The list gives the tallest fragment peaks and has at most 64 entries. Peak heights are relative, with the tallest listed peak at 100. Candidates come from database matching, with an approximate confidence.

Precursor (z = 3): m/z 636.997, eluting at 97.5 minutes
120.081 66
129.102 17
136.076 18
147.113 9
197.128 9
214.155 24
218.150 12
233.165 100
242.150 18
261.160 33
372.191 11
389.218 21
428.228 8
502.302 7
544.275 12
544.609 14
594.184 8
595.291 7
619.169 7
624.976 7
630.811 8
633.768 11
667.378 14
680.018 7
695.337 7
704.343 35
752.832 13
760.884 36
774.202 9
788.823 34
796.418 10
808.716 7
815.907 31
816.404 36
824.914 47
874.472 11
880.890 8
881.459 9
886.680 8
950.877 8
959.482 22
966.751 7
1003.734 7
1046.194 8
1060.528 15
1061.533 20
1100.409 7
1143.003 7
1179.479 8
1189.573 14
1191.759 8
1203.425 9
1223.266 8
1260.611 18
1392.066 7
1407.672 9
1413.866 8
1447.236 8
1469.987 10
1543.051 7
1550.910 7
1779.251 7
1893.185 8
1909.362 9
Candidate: FLQIFAETYETQYKK
Confidence in the match: 99%
Next best: n/a
Modifications: none | Chemical formula: C91H133N19O26 | Calculated mass: 1907.9669 Da | Cleavages seen: 11 of 14 | Measured neutral mass: 1907.969 Da | Order not shown by the fragments: T11-K14
Peak annotations:
y(1) +K 147.11
y(5) 667.38
y(6) +E 796.42
y(7) +Y 959.48
y(8) +T 1060.53
y(9) +E 1189.57
y(9)^2+ 595.29
y(10) +A 1260.61
y(10)^2+ 630.81
y(11) +F 1407.67
y(11)^2+ 704.34
y(12)^2+ +I 760.88
y(13)^2+ +Q 824.91
y(14)^2+ +L 881.46
b(2) +FL 261.16
b(3) +Q 389.22
b(4) +I 502.30
y(1)-H2O 129.10
y(11)-H2O^2+ 695.34
y(13)-H2O^2+ 815.91
y(13)-NH3^2+ 816.40
b(3)-NH3 372.19
a(2) 233.17
internal LQ-CO 214.16
internal LQ 242.15
F immonium 120.08
Y immonium 136.08
y(8) isotope 1061.53

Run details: The specimen is from Chlamydomonas reinhardtii. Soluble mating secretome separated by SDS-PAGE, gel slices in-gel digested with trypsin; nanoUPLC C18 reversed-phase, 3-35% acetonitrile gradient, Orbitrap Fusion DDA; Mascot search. The proteins were cleaved with trypsin. Instrument of acquisition: Orbitrap Fusion.